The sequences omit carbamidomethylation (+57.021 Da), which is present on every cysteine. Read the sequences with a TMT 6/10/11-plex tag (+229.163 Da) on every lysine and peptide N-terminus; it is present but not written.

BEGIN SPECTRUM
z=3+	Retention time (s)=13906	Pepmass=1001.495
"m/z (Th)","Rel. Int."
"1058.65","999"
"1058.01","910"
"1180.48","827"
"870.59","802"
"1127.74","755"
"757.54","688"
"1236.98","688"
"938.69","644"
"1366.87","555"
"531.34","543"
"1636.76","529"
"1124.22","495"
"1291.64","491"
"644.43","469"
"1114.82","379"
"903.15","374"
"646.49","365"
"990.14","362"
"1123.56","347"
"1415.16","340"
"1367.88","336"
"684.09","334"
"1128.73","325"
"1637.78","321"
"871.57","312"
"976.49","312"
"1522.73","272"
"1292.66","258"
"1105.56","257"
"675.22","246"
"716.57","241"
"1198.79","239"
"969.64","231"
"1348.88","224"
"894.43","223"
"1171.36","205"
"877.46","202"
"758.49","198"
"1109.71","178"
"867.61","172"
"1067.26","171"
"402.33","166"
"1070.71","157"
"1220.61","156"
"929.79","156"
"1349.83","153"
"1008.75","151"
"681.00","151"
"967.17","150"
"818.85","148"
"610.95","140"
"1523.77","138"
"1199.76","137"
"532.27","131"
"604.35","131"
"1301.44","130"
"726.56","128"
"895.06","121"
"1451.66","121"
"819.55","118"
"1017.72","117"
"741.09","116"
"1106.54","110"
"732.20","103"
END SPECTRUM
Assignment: DCVGSEVEN(+0.98)ACANPAAGTVILLENLR
ID confidence: 95%
Modifications: deamidation on N9
Calculated monoisotopic mass: 3001.4688 Da
Bond coverage: 20 of 25
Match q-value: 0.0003
Protein match: Phosphoglycerate kinase 1 (Pgk1, P16617)
Residues: 98-123
Organism: Rattus norvegicus
Precursor neutral mass: 3001.463 Da
Ions assigned: 402.33 [y(3)] | 531.34 [y(4)] | 532.27 [y(4) iso1] | 604.35 [b(3)] | 610.95 [b(9)++] | 644.43 [y(5)] | 684.09 [y(13)++] | 726.56 [b(11)++] | 732.20 [y(14)-H2O++] | 741.09 [y(14)++] | 757.54 [y(6)] | 758.49 [y(6) iso1] | 818.85 [b(13)++] | 867.61 [b(14)++] | 870.59 [y(7)] | 871.57 [y(7) iso1] | 877.46 [b(6)] | 903.15 [b(15)++] | 938.69 [b(16)++] | 967.17 [b(17)++] | 969.64 [y(8)] | 976.49 [b(7)] | 1008.75 [b(18)-H2O++] | 1017.72 [b(18)++] | 1058.01 [b(19)-H2O++] | 1067.26 [b(19)++] | 1070.71 [y(9)] | 1105.56 [b(8)] | 1106.54 [b(8) iso1] | 1109.71 [y(10)-H2O] | 1114.82 [b(20)-H2O++] | 1123.56 [b(20)++] | 1127.74 [y(10)] | 1128.73 [y(10) iso1] | 1171.36 [b(21)-H2O++ or y(22)++] | 1180.48 [b(21)++] | 1198.79 [y(11)] | 1199.76 [y(11) iso1] | 1220.61 [b(9)] | 1236.98 [b(22)++] | 1291.64 [b(10)] | 1292.66 [b(10) iso1] | 1301.44 [b(23)++] | 1348.88 [y(13)-H2O] | 1349.83 [y(13)-H2O iso1] | 1366.87 [y(13)] | 1367.88 [y(13) iso1] | 1415.16 [b(25)++] | 1451.66 [b(11)] | 1522.73 [b(12)] | 1523.77 [b(12) iso1] | 1636.76 [b(13)] | 1637.78 [b(13) iso1]

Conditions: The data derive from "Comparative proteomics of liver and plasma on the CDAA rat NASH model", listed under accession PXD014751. Sample: Rattus norvegicus. Sample conditions: strain: Han Wistar (RjHan:WI); time: 12 weeks on diet; diet: CDAA and CSAA animals mixed in one TMT plex. Digested with trypsin. Fragment spectra were generated by CID and measured on Orbitrap Fusion Lumos. MS2 resolution: low (0.5 m/z tolerance).